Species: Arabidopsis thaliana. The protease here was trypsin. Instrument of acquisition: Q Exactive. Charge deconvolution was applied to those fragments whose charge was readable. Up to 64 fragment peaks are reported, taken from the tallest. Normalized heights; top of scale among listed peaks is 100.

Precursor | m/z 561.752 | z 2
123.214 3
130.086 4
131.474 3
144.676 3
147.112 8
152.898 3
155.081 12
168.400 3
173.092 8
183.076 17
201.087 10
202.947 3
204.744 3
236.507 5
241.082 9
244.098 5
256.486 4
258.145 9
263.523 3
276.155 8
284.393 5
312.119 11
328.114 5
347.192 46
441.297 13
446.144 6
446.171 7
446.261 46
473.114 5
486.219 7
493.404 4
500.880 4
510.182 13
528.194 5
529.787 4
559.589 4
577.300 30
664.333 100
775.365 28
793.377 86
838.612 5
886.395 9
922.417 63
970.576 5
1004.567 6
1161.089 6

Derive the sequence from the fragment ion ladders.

With a charge of 2+, the precursor at m/z 561.752 amounts to 1121.489 Da as a neutral molecule.

From the C-terminus, the y series, with water plus one proton (19.018) as its origin:
y1 147.112: +128.094 = K
y2 276.155: +129.043 = E
y3 347.192: +71.037 = A
y4 446.261: +99.069 = V
y5 577.300: +131.039 = M
y6 664.333: +87.033 = S
y7 793.377: +129.044 = E
y8 922.417: +129.040 = E
Step from the final y ion to the whole peptide (MH+): 200.08 = a gap that could be A + E, or C + P

That gives [gap 200.08]EESMVAEK; these steps do not settle the rest.

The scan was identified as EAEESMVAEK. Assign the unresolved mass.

200.08 = EA (calculated 200.080)
Whole peptide: calculated 1121.491 Da, measured 1121.489.

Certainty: 99%
Peak labels:
y6	664.333
y7	793.377
y8	922.417
y4	446.261
y3	347.192
y5	577.300
y7-H2O	775.365
b2-H2O	183.076
b3-H2O	312.119
b2	201.087
y2-H2O	258.145
y1	147.112
a2	173.092
y2	276.155
b5-H2O	528.194
y1-NH3	130.086